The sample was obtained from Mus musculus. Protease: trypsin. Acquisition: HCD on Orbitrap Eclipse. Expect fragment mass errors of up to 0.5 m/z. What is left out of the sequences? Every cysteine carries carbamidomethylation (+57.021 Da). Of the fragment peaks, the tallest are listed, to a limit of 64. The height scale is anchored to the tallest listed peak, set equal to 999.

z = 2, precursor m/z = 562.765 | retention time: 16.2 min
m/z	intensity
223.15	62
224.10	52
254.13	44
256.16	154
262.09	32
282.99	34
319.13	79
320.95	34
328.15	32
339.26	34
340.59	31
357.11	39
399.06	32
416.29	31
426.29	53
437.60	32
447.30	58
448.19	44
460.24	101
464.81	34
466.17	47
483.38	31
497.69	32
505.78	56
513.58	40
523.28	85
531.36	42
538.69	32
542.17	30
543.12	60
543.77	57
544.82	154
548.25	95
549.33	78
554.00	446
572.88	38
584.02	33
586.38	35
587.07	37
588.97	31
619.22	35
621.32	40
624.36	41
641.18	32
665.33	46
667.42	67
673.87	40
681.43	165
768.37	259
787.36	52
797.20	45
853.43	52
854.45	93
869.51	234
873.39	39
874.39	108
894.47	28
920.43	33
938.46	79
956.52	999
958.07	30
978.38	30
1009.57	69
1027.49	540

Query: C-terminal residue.
It is lysine (K).

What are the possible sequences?
PASTSGTGFGDK [confident]

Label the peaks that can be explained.
y2 (262.09), y3 (319.13), y4 (466.17), y5 (523.28), y6 (624.36), y7 (681.43), y8 (768.37), y9 (869.51), y10 (956.52), y11 (1027.49), b3 (256.16), b4 (357.11), b11 (978.38), y10-H2O (938.46), y11-H2O (1009.57), b4-H2O (339.26), a5 (416.29), precursor-H2O^2 (554.00)